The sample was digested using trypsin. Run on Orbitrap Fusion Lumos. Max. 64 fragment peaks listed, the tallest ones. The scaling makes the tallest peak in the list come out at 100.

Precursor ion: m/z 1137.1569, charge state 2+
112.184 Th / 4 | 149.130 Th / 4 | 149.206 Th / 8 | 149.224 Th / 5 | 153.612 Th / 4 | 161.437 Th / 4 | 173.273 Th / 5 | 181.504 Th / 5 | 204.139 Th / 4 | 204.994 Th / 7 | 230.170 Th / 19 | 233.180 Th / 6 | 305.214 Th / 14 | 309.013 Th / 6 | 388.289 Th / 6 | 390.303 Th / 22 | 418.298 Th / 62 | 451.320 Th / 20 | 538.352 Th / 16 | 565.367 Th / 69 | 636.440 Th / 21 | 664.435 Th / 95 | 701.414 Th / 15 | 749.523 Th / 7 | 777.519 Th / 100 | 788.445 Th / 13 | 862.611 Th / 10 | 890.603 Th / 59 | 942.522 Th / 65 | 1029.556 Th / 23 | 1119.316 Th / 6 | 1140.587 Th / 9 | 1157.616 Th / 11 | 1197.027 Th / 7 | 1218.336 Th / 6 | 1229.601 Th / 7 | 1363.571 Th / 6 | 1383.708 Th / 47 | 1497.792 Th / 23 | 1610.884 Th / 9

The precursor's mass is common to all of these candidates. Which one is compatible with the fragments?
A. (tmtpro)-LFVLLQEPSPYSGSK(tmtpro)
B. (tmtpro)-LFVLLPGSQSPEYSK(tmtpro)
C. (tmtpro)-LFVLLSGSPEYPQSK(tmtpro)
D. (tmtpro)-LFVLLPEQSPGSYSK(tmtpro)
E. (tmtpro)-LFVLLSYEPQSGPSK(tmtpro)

(tmtpro)-LFVLLPEQSPGSYSK(tmtpro), listed as D. The number of matched b and y ions is 10 for A, 9 for B, 8 for C, 13 for D and 8 for E.

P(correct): 99%
Peak identities: {"451.320": "y1", "538.352": "y2", "701.414": "y3", "788.445": "y4", "942.522": "y6", "1029.556": "y7", "1157.616": "y8", "1383.708": "y10", "418.298": "b1", "565.367": "b2", "664.435": "b3", "777.519": "b4", "890.603": "b5", "1140.587": "y8-NH3", "390.303": "a1", "636.440": "a3", "749.523": "a4", "862.611": "a5", "305.214": "cleaved tag"}